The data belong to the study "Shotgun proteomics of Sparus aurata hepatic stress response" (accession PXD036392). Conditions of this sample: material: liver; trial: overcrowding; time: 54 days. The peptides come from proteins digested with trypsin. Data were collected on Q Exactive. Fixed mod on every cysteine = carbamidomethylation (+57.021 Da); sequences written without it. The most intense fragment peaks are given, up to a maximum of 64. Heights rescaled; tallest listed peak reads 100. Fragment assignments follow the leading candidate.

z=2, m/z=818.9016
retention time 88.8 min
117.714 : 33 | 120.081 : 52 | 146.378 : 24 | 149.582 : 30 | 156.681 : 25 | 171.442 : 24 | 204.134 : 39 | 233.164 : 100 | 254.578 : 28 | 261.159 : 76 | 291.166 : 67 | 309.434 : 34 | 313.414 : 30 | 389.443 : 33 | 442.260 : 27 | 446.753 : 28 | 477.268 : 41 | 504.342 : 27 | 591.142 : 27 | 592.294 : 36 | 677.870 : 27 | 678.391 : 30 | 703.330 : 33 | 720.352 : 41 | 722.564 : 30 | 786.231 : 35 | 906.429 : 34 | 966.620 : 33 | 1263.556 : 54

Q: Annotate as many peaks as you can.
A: 233.164 is a2, 261.159 is b2, 291.166 is y3, 1263.556 is y11, 120.081 is imm(F), 720.352 is y7, 477.268 is y5, 204.134 is y2, 592.294 is y6, 906.429 is y8, 703.330 is y7-17

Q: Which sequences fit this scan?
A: IFINNEWQDSVSGK
Estimated probability: 0.99

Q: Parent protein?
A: Aldehyde dehydrogenase 1 family, member A2 (ALDH1A2, A0A671YRP8), residues 57 to 70.

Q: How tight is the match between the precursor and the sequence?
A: m/z calculated: 818.9019. Resulting error: -0.4 ppm.